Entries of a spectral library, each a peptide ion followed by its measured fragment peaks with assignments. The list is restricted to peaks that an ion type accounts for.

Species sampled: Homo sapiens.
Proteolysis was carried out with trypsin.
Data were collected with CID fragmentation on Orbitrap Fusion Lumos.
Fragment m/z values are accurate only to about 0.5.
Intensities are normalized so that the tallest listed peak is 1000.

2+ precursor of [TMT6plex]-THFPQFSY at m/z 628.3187
269.2	31 y2
331.2	29 b1
398.2	24 y3-H2O
416.3	74 y3
420.7	674 b5²⁺
468.3	232 b2
494.3	807 b6²⁺
537.8	402 b7²⁺
587.4	91 a3
615.4	1000 b3
616.4	33 b3+i
619.5	292 precursor-H2O²⁺
641.4	479 y5
712.5	29 b4
788.4	178 y6
840.6	288 b5
987.6	64 b6
Certainty: 99%

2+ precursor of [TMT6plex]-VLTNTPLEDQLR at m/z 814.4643
301.3	187 a1
329.3	373 b1
398.3	65 y3-H2O
416.3	689 y3
442.4	257 b2
525.4	65 b3-H2O
531.4	280 y4
543.4	208 b3
657.5	263 b4
658.5	81 b4+i
730.5	97 a5
758.5	542 b5
805.7	704 precursor-H2O²⁺
870.5	575 y7
968.7	128 b7
971.6	193 y8
1068.6	60 y9-NH3
1085.7	304 y9
1097.7	448 b8
1168.7	81 y10-H2O
1186.7	649 y10
1212.7	1000 b9
1282.7	65 y11-NH3
1299.8	946 y11
1340.8	144 b10
1453.8	176 b11
Certainty: 99%